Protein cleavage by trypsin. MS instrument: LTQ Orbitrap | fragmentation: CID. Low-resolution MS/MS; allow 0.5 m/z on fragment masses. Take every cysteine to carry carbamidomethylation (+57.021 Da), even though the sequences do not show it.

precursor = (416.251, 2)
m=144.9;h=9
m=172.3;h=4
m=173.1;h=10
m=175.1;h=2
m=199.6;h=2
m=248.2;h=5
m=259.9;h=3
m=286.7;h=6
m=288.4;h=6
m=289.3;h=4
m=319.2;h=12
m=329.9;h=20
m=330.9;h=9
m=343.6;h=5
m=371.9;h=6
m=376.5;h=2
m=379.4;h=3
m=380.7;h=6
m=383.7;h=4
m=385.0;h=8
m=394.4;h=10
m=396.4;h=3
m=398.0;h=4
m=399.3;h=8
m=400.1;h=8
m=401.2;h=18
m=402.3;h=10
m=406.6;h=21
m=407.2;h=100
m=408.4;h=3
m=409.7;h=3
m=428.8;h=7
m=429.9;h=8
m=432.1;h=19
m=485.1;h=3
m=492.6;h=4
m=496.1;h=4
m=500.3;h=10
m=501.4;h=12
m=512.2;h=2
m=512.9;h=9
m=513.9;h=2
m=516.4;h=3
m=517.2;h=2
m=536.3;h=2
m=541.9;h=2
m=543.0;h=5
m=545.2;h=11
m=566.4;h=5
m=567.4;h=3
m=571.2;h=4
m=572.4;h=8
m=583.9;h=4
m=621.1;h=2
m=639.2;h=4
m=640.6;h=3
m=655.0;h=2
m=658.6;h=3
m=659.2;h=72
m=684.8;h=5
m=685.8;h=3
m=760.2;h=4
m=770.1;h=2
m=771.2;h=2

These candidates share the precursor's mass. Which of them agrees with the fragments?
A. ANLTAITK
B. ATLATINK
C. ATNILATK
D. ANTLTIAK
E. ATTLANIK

ATNILATK, option C. How many b and y ions does each candidate match? 7 for A, 7 for B, 14 for C, 9 for D and 8 for E.

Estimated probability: 0.99
Matched peaks: parent-H2O(2+) = 407.2 | y6 = 659.2 | y4 = 432.1 | y3 = 319.2 | y5 = 545.2 | b2 = 173.1 | b5 = 512.9 | a2 = 144.9 | b4 = 400.1 | b5-NH3 = 496.1 | y7 = 760.2 | b5 M+1 = 513.9